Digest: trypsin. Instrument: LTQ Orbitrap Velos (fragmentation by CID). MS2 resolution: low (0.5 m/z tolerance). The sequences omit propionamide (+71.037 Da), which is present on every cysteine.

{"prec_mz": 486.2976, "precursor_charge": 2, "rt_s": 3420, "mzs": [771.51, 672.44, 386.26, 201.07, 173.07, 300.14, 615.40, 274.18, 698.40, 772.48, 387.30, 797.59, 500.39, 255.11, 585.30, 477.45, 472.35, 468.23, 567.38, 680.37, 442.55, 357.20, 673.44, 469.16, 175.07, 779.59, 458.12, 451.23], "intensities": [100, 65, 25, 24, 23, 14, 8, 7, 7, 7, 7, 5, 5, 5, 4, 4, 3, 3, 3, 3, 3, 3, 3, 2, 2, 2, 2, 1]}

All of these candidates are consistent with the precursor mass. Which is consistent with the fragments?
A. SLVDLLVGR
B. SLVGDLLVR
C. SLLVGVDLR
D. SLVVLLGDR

B = SLVGDLLVR.

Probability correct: 0.99
Peak identities:
ion	m/z
y_1	175.07
y_2	274.18
y_3	387.30
y_4	500.39
y_5	615.40
y_6	672.44
y_7	771.51
y_7++	386.26
b_2	201.07
b_3	300.14
b_4	357.20
b_5	472.35
b_6	585.30
b_7	698.40
b_8	797.59
b_6-H2O	567.38
b_7-H2O	680.37
b_8-H2O	779.59
a_2	173.07
precursor-H2O++	477.45
y_6 isotope	673.44
y_7 isotope	772.48